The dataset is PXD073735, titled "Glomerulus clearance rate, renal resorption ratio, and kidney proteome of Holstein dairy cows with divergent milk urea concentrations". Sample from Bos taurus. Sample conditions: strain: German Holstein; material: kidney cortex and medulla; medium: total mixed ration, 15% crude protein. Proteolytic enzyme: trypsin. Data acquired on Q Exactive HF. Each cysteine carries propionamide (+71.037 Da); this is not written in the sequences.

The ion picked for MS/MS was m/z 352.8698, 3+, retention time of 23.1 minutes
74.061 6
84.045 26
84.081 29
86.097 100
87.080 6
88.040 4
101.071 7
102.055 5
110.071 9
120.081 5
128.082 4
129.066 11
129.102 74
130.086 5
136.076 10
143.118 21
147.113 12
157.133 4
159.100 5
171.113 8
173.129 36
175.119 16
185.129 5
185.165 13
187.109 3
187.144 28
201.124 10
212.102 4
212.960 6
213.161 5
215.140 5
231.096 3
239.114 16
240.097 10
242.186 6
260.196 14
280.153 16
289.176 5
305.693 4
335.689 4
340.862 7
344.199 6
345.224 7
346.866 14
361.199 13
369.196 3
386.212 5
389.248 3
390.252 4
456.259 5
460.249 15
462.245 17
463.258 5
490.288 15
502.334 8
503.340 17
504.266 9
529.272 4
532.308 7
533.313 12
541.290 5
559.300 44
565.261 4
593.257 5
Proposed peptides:
#1 QQLKPTWR	firm
Share of listed intensity explained: 43% | Bonds covered: 5 of 7 | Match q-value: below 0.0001 | Protein match: Xaa-Arg dipeptidase (PM20D2, G3X6X9) | Protein's organism: Bos taurus | Order not fixed by the main ion series: Q1-L3
Ions assigned:
ion	m/z
y1	175.119
y2	361.199
y3	462.245
y4	559.300
y4^2	280.153
y5^2	344.199
y4-H2O	541.290
y5-NH3^2	335.689
y7-NH3^2	456.259
b2-H2O	239.114
b2-NH3	240.097
b5-H2O^2	289.176
a1	101.071
prec-H2O^3	346.866
imm T	74.061
imm Q-NH3	84.045
imm K-NH3	84.081
imm L/I	86.097